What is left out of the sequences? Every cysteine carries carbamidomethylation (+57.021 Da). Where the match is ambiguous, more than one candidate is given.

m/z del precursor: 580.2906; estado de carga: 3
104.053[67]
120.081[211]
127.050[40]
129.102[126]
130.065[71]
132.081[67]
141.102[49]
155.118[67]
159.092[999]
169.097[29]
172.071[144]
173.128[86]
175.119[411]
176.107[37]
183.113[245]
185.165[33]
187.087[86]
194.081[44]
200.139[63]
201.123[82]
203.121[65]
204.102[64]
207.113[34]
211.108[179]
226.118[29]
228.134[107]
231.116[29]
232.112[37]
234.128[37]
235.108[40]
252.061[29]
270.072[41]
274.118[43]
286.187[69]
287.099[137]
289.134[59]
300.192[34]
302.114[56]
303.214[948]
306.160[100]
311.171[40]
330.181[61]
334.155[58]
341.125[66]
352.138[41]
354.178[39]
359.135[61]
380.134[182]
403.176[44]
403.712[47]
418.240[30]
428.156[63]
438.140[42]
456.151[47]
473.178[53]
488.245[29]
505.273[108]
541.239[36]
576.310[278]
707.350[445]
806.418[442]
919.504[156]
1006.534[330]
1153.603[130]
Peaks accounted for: 175.119 (y1), 303.214 (y2), 418.240 (y3), 505.273 (y4), 576.310 (y5), 707.350 (y6), 354.178 (y6(2+)), 806.418 (y7), 403.712 (y7(2+)), 919.504 (y8), 1006.534 (y9), 1153.603 (y10), 228.134 (b2), 286.187 (y2-NH3), 488.245 (y4-NH3), 211.108 (b2-NH3), 200.139 (a2), 172.071 (internal-NG), 173.128 (internal-SI-CO), 183.113 (internal-SI-H2O), 201.123 (internal-SI), 203.121 (internal-VM-CO), 207.113 (internal-FS-CO), 231.116 (internal-VM), 235.108 (internal-FS), 274.118 (internal-DW-CO), 287.099 (internal-NGD), 300.192 (internal-SIV), 302.114 (internal-DW), 306.160 (internal-WF-CO), 334.155 (internal-WF), 359.135 (internal-GDW), 473.178 (internal-NGDW), 104.053 (M immonium), 120.081 (F immonium), 159.092 (W immonium)
Sequence: LNGDWFSIVMASDKR
Estimated probability: 99%
Theoretical neutral mass: 1737.8508 Da; Matched intensity: 80%; Bonds covered: 11 of 14; Observed mass: 1737.850 Da; Order not fixed by the main ion series: L1-N2, G3-W5

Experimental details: The sample derives from Rattus norvegicus. The sample: method: nanoLC-MS/MS, data-dependent acquisition, label-free. Proteins were cut into peptides with trypsin.